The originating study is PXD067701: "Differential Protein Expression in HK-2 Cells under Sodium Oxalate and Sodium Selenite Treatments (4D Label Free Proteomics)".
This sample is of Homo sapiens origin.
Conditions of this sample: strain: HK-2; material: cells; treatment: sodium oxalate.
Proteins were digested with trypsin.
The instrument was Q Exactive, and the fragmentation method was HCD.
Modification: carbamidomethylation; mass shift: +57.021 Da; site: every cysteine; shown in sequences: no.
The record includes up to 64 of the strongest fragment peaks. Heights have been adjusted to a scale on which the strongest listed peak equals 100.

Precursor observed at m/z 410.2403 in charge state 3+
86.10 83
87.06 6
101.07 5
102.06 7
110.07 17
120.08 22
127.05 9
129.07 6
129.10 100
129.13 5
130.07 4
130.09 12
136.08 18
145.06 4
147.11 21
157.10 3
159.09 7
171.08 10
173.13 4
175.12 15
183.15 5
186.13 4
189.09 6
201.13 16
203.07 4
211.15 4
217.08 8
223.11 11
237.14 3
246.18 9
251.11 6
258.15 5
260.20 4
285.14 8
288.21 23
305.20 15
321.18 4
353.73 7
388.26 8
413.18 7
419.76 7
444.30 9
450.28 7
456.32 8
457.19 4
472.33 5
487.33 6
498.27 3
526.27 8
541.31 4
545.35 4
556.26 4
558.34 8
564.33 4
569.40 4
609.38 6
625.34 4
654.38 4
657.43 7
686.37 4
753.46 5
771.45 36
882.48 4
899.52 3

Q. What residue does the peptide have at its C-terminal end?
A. K = lysine.

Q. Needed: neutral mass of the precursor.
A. M = (m/z − 1.00728) × 3 = 1227.699 Da.

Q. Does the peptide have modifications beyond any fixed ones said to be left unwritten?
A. None to report.

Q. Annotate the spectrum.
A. y1 +K 147.11 | y2 +V 246.18 | y4 +WL 545.35 | y6 +PE 771.45 | y7^2 +K 450.28 | y9^2 +DI 564.33 | b2 +TD 217.08 | y1-H2O 129.10 | y1-NH3 130.09 | a2 189.09 | internal PEW 413.18 | internal PEWL 526.27 | internal PEWLV 625.34 | L/I immonium 86.10 | E immonium 102.06 | W immonium 159.09

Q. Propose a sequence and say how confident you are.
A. {"TDIKPEWLVK": 0.99}

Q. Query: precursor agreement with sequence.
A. The calculated m/z equals 410.2361; accordingly, the error equals +10.4 ppm.

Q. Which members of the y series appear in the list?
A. y1, y2, y4, y6, y7 and y9.

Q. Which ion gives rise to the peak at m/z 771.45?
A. The m/z 771.45 peak is y6, meaning the last 6 residues (PEWLVK), charge 1+.

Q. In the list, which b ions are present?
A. b2.